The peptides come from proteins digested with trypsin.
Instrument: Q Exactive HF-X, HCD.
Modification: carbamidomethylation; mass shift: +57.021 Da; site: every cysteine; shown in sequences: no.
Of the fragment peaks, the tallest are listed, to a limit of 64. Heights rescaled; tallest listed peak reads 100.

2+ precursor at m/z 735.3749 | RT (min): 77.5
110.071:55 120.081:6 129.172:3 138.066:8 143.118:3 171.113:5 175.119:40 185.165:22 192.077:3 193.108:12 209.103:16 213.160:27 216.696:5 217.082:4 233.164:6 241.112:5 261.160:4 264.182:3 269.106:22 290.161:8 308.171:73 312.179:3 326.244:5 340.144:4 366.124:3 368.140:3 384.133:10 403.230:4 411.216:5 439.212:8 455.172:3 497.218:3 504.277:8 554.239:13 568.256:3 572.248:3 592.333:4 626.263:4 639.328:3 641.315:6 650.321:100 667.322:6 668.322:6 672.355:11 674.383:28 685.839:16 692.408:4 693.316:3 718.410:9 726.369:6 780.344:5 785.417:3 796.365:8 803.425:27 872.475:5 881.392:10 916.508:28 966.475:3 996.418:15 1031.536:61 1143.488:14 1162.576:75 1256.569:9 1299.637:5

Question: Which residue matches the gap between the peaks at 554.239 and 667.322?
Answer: The gap is 113.083, which matches leucine or isoleucine (L/I), residue mass 113.084.

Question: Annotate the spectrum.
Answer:
m/z 110.071: imm. H
m/z 143.118: a2
m/z 171.113: b2
m/z 175.119: y1
m/z 209.103: int AH
m/z 241.112: int HM-CO
m/z 269.106: int HM
m/z 290.161: b3-H2O
m/z 308.171: b3
m/z 340.144: int AHM
m/z 384.133: int HMD
m/z 403.230: y3
m/z 411.216: a4
m/z 439.212: b4
m/z 455.172: int AHMD
m/z 497.218: int HMDL
m/z 504.277: y4
m/z 554.239: b5
m/z 639.328: a6
m/z 641.315: y11-H2O 2+
m/z 650.321: y11 2+
m/z 667.322: b6
m/z 674.383: y6
m/z 685.839: y12 2+
m/z 726.369: p-H2O 2+
m/z 785.417: y7-H2O
m/z 796.365: b7
m/z 803.425: y7
m/z 916.508: y8
m/z 966.475: b9
m/z 1031.536: y9
m/z 1162.576: y10
m/z 1299.637: y11

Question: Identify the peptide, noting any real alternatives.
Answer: VAHMDLEGLTLDR - almost certain